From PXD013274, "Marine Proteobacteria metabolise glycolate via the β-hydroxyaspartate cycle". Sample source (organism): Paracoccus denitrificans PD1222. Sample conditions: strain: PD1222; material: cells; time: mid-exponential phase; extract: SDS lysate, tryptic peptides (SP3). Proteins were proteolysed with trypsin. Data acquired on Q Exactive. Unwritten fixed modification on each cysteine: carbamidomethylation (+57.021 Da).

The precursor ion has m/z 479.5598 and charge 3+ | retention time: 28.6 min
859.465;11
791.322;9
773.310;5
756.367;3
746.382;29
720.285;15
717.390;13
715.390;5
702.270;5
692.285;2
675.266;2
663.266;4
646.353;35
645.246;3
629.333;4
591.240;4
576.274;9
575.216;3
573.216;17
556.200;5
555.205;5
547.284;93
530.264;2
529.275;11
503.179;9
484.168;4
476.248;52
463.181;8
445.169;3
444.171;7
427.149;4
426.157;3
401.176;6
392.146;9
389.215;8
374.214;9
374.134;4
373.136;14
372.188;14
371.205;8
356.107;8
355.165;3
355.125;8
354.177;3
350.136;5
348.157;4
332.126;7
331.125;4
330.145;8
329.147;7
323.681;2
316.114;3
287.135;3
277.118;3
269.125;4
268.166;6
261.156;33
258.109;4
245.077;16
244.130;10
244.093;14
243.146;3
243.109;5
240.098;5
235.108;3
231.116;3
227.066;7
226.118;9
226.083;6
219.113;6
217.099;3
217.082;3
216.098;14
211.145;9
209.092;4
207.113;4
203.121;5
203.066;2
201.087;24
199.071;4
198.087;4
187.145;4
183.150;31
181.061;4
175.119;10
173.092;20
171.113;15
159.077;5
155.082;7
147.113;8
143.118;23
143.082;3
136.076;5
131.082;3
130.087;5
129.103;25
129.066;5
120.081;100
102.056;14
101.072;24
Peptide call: AEQDEFAVASQNK 0.99
PTMs: none | Molecular formula: C60H93N17O24 | Calculated monoisotopic mass: 1435.6579 Da | Mass error: -0.3 ppm | Share of listed intensity explained: 74% | Bond coverage: 11 of 12 | Source protein: Acetyl-CoA acetyltransferase (Pden_2026, A1B3M4) | Protein's organism: Paracoccus denitrificans | Neutral mass: 1435.658 Da | Order not shown by the fragments: A1-E2
Fragment assignments:
y1 147.113
y2 261.156
y2(2+) 131.082
y3 389.215
y4 476.248
y5 547.284
y6 646.353
y6(2+) 323.681
y7 717.390
b2 201.087
b3 329.147
b4 444.171
b5 573.216
b6 720.285
b7 791.322
y1-18 129.103
y1-17 130.087
y2-18 243.146
y2-17 244.130
y3-18 371.205
y3-17 372.188
y5-18 529.275
b4-17 427.149
b5-18 555.205
b6-18 702.270
b7-18 773.310
a2 173.092
a6 692.285
AV-28 internal 143.118
AS internal 159.077
AV internal 171.113
SQ-18 internal 198.087
SQ internal 216.098
DE-28 internal 217.082
FA internal 219.113
DE-18 internal 227.066
EQ-18 internal 240.098
QN internal 243.109
QD internal 244.093
DE internal 245.077
EQ internal 258.109
ASQ-18 internal 269.125
EF internal 277.118
ASQ internal 287.135
EFA-18 internal 330.145
EFA internal 348.157
EQD-18 internal 355.125
EQD internal 373.136
DEF-18 internal 374.134
DEF internal 392.146
ASQN internal 401.176
DEFA internal 463.181
imm. Q 101.072
imm. E 102.056
imm. F 120.081
SQ internal 13C 217.099